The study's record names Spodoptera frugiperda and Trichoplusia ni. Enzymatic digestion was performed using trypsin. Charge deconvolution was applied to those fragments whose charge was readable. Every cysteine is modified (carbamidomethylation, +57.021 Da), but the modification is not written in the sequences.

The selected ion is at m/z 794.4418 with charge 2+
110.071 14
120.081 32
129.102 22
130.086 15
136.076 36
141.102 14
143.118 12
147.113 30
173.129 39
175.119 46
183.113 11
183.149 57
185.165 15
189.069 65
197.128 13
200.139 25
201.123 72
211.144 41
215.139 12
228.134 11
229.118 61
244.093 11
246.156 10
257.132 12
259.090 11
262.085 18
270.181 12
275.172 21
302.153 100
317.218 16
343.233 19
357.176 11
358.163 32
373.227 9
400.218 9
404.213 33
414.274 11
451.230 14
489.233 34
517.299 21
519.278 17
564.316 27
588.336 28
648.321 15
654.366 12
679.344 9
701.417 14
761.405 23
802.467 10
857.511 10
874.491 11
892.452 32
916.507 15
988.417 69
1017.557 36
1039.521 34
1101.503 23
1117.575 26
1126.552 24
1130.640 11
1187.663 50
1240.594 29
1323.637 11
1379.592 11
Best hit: MGLVGLTNTLAIEGAK - firm, 99%
PTMs: none; Chemical formula: C69H122N18O22S; Mass error: -0.7 ppm; Intensity explained: 38%; Bond coverage: 13 of 15; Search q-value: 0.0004; Order not shown by the fragments: M1-G2, G14-A15
Assignments: [(147.113, "y_1"), (275.172, "y_3"), (404.213, "y_4"), (517.299, "y_5"), (588.336, "y_6"), (701.417, "y_7"), (802.467, "y_8"), (916.507, "y_9"), (1017.557, "y_10"), (1130.640, "y_11"), (1187.663, "y_12"), (189.069, "b_2"), (302.153, "b_3"), (129.102, "y_1-H2O"), (130.086, "y_1-NH3"), (200.139, "y_2-H2O"), (201.123, "y_2-NH3"), (654.366, "b_7-H2O"), (270.181, "internal-GLV"), (400.218, "internal-NTLA")]